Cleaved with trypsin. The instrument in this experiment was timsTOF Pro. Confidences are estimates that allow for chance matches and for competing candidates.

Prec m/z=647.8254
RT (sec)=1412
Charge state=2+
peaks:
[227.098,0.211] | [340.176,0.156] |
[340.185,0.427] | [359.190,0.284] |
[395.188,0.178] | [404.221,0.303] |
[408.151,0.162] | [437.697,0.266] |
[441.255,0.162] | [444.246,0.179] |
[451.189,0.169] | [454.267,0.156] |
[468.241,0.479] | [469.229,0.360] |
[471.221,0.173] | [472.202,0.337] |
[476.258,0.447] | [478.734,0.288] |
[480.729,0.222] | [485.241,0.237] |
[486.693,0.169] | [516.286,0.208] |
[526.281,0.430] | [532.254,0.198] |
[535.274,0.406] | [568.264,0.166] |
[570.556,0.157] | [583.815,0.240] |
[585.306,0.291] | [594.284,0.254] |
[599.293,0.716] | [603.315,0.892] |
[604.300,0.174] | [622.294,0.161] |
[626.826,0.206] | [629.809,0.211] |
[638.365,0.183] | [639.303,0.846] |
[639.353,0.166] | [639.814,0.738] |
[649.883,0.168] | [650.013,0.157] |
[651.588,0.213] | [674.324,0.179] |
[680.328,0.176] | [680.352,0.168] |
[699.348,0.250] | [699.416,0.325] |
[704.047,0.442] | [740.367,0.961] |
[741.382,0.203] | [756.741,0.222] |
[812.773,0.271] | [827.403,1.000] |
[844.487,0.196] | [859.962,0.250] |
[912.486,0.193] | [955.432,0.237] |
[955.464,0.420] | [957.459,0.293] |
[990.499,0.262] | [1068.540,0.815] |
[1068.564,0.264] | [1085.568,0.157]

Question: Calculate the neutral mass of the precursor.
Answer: The calculation (m/z − 1.00728) × 2 returns 1293.636 Da.

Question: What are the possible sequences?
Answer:
1. PELQSHQASAAR: 99%

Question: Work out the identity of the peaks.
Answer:
404.221 y4+
603.315 y6+
740.367 y7+
827.403 y8+
955.464 y9+
1068.564 y10+
599.293 y11++
227.098 b2+
340.185 b3+
468.241 b4+
585.306 y6-H2O+
469.229 y9-H2O++
674.324 b6-H2O+
437.697 b8-NH3++
480.729 b9-H2O++
639.303 prec-NH3++

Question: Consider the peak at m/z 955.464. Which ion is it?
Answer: The ion y9+ gives the peak at m/z 955.464; it corresponds to the last 9 residues (QSHQASAAR), charge 1+.

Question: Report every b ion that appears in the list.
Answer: b2, b3 and b4.

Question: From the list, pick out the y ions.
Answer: y4, y6, y7, y8, y9, y10 and y11.

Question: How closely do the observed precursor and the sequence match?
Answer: Since the calculated m/z is 647.8286, the error works out to -4.9 ppm.